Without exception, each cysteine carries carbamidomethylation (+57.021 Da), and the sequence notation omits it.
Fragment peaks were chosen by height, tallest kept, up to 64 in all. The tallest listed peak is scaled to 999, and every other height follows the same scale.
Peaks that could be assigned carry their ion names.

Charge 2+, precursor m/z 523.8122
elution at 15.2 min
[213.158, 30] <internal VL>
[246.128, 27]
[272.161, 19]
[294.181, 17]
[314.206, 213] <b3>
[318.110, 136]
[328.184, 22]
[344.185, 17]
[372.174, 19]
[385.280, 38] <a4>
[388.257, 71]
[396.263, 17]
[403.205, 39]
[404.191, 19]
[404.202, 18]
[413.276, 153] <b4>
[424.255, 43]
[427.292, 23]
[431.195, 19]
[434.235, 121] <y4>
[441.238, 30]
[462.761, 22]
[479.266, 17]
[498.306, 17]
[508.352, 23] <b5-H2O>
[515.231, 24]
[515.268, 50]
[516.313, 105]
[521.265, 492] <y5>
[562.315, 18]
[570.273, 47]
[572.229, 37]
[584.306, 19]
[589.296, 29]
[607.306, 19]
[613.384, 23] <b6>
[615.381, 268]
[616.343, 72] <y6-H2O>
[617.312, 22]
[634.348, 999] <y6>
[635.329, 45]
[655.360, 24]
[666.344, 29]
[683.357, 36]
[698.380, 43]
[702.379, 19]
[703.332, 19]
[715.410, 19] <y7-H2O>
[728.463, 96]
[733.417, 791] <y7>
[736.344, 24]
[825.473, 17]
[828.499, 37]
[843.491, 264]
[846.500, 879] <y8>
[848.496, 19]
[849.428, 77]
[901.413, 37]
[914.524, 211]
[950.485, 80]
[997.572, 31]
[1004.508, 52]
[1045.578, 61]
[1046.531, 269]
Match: TVLVLSSATR
Match confidence: 99%
PTMs: none
Monoisotopic mass: 1045.6132 Da
Bonds covered: 5 of 9
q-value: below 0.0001
Organism: Akkermansia muciniphila
Order taken from the database: T1-V2, S7-R10
Looks chimeric with: MADIVQAGLK [z=2] - b3 at 318.11 | b4 at 431.20 | y5 at 516.31 | y6 at 615.38 | y7 at 728.46 | y8 at 843.49 | y9 at 914.52

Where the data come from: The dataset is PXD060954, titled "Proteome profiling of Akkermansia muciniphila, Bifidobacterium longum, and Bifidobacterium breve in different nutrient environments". Taxon: Akkermansia muciniphila ATCC BAA-835. The proteins had been digested by trypsin. MS/MS acquired on timsTOF Pro.